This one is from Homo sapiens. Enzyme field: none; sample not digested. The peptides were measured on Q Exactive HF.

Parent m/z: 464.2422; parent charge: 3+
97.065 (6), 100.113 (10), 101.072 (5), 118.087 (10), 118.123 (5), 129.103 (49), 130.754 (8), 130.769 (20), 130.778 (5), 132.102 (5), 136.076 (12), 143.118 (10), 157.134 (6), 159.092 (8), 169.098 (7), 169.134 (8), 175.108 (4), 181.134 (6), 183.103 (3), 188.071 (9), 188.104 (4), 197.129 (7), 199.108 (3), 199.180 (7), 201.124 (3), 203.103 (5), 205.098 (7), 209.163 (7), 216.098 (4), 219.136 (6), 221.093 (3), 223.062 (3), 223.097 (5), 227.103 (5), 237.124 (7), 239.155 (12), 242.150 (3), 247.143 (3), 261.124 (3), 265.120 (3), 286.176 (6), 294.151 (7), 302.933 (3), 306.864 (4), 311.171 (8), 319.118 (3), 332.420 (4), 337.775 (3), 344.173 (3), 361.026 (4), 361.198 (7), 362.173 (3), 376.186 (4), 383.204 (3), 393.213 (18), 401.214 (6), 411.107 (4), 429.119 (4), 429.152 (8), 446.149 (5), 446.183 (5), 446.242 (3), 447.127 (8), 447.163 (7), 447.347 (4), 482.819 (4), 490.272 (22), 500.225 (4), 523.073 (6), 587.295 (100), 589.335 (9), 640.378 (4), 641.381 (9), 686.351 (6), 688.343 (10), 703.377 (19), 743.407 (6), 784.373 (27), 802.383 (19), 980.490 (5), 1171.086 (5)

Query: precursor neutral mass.
1389.705 Da, calculated as (m/z − 1.00728) × 3.

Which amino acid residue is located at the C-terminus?
The residue is tryptophan (W).

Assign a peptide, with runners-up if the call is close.
- KTYPVNTPERW - 0.99

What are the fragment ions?
136.076 (imm(Y)), 159.092 (imm(W)), 169.134 (internal-PV-CO), 188.104 (b3-H2O++), 197.129 (internal-PV), 199.108 (internal-TP), 205.098 (y1+), 216.098 (internal-NT), 227.103 (internal-PE), 237.124 (b4-NH3++), 261.124 (internal-YP), 265.120 (internal-TY), 294.151 (y4++), 311.171 (internal-PVN), 344.173 (y2-NH3+), 361.198 (y2+), 362.173 (internal-TYP), 376.186 (b3-NH3+), 383.204 (internal-PER), 393.213 (b3+), 490.272 (b4+), 587.295 (y4+), 589.335 (b5+), 686.351 (b6-NH3+), 688.343 (y5+), 703.377 (b6+), 784.373 (y6-H2O+), 802.383 (y6+), 980.490 (y8-H2O+)